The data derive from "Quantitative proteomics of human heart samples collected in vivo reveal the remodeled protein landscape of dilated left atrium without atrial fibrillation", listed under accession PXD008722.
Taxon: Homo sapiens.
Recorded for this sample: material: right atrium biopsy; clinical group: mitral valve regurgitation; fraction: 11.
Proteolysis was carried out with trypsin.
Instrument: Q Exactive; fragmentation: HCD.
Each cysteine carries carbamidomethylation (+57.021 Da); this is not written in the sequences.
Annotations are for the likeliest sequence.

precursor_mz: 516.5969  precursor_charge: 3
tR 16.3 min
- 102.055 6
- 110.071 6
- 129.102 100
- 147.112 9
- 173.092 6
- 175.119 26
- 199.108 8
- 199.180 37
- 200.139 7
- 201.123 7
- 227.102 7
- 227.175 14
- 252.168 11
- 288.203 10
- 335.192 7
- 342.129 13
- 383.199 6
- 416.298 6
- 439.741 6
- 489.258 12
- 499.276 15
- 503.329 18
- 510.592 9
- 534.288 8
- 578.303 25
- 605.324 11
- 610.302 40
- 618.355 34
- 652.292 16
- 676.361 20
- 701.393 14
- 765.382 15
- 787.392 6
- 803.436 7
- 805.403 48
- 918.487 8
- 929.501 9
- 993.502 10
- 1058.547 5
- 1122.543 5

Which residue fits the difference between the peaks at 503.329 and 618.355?
A residue mass of 115.027, that of aspartate (D), matches the observed gap of 115.026.

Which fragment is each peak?
175.119 (y1); 288.203 (y2); 416.298 (y3); 503.329 (y4); 252.168 (y4^2); 618.355 (y5); 383.199 (y6^2); 439.741 (y7^2); 993.502 (y8); 1122.543 (y9); 610.302 (y10^2); 200.139 (y3-NH3^2); 701.393 (y6-CH4SO); 929.501 (y8-CH4SO); 1058.547 (y9-CH4SO); 578.303 (y10-CH4SO^2); 652.292 (b6-H2O); 102.055 (a1); 173.092 (a2); 510.592 (prec-H2O^3); 342.129 (int PED)

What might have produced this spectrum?
* EAKPEDLM(ox)DSKLR (85%)
* EAKPDELM(ox)DSKLR (10%)
More than one sequence is compatible with the scan.

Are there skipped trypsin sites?
1, namely after K11.

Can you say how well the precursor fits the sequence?
The calculated m/z equals 516.5960; accordingly, the error equals +1.8 ppm.